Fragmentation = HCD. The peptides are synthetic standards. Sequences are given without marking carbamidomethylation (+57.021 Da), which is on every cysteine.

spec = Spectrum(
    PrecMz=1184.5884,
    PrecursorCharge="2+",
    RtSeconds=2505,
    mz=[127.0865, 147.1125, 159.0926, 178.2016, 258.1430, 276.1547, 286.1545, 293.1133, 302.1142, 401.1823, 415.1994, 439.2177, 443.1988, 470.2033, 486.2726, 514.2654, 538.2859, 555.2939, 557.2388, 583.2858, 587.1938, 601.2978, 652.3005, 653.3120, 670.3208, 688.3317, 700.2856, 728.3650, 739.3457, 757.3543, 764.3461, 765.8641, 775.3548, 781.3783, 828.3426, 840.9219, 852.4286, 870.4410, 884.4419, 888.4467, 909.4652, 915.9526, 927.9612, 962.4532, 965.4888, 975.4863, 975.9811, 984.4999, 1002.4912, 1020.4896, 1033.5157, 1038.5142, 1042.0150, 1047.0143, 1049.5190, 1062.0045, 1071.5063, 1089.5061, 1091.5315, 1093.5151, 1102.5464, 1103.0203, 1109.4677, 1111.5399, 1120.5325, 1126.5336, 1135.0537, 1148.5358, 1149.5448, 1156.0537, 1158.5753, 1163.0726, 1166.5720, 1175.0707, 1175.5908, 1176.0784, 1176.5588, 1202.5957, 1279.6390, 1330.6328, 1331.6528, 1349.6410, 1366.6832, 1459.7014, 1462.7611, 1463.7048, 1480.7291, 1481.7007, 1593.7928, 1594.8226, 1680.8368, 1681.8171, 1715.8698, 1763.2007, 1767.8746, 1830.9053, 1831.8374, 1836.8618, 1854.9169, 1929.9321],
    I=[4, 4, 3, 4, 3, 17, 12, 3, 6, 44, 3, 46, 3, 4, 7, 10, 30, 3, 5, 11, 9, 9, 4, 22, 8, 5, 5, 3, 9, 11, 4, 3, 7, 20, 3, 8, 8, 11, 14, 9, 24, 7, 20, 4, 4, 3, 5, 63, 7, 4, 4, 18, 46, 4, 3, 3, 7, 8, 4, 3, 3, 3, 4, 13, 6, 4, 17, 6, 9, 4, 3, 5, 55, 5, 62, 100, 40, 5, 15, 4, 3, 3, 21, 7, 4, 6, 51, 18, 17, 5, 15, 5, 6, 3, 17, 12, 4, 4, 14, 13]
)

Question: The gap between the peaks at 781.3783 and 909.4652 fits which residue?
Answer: The separation is 128.0869, consistent with lysine (K) at residue mass 128.0950.

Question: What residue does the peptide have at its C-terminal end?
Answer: Lysine, symbol K.

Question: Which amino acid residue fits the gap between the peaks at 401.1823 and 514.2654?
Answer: Subtraction gives 113.0831, which matches the residue mass of leucine or isoleucine (L/I) (113.0841).

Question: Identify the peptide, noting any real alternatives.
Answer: VWDLSSSINSIQEKQDVYEK
Assignment confidence: near certain, 99%
Runners-up: n/a

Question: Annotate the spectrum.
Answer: 147.1125: y1; 159.0926: Imm-W; 258.1430: y2-18; 276.1547: y2; 286.1545: b2; 293.1133: YE internal; 302.1142: WD internal; 401.1823: b3; 415.1994: WDL internal; 439.2177: y3; 486.2726: a4; 514.2654: b4; 538.2859: y4; 583.2858: b5-18; 601.2978: b5; 653.3120: y5; 670.3208: b6-18; 688.3317: b6; 757.3543: b7-18; 764.3461: y6-17; 775.3548: b7; 781.3783: y6; 840.9219: y14(2+); 870.4410: b8-18; 884.4419: y15(2+); 888.4467: b8; 909.4652: y7; 915.9526: b16(2+); 927.9612: y16(2+); 965.4888: b17(2+); 975.4863: y17-18(2+); 975.9811: y17-17(2+); 984.4999: y17(2+); 1002.4912: b9; 1020.4896: y8-18; 1033.5157: y18-17(2+); 1038.5142: y8; 1042.0150: y18(2+); 1047.0143: b18(2+); 1071.5063: b10-18; 1089.5061: b10; 1102.5464: b19-18(2+); 1103.0203: b19-17(2+); 1111.5399: b19(2+); 1126.5336: y19-17(2+); 1135.0537: y19(2+); 1149.5448: y9-17; 1166.5720: y9; 1175.5908: prec-18(2+); 1176.0784: prec-17(2+); 1202.5957: b11; 1279.6390: y10; 1349.6410: y11-17; 1366.6832: y11; 1459.7014: b13; 1463.7048: y12-17; 1480.7291: y12; 1593.7928: y13; 1680.8368: y14; 1715.8698: b15; 1767.8746: y15; 1830.9053: b16; 1854.9169: y16; 1929.9321: b17

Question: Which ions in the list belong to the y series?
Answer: y1, y2, y3, y4, y5, y6, y7, y8, y9, y10, y11, y12, y13, y14, y15, y16, y17, y18 and y19.

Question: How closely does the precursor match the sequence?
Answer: Expected m/z 1184.5870; deviation +1.2 ppm.

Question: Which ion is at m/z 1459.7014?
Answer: m/z 1459.7014 represents b13, namely the first 13 residues (VWDLSSSINSIQE), charge 1+.

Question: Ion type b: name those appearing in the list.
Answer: b2, b3, b4, b5, b6, b7, b8, b9, b10, b11, b13, b15, b16, b17, b18 and b19.